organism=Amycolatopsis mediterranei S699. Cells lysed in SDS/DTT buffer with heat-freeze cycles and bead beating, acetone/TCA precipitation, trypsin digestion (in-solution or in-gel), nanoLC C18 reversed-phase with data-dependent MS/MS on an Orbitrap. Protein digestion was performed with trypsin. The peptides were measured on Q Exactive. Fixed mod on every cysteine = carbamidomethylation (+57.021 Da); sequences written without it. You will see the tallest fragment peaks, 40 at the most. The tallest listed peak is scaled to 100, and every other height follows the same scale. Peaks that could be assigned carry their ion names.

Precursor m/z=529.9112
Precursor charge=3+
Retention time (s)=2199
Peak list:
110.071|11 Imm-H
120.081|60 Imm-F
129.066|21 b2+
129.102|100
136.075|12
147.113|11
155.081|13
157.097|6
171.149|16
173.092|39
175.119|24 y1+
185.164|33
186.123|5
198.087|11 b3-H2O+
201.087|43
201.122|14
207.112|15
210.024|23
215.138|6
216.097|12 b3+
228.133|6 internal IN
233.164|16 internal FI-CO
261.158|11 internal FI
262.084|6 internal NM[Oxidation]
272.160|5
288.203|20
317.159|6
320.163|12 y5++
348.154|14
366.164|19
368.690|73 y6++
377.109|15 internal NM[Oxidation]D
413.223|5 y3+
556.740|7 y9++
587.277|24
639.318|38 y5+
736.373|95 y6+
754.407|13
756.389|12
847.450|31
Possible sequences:
#1 AGSFINM[Oxidation]DPPEHTR - confident
Precursor mass error: -1.9 ppm | Cleavages seen: 7 of 13 | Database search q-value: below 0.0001 | Protein's organism: Amycolatopsis mediterranei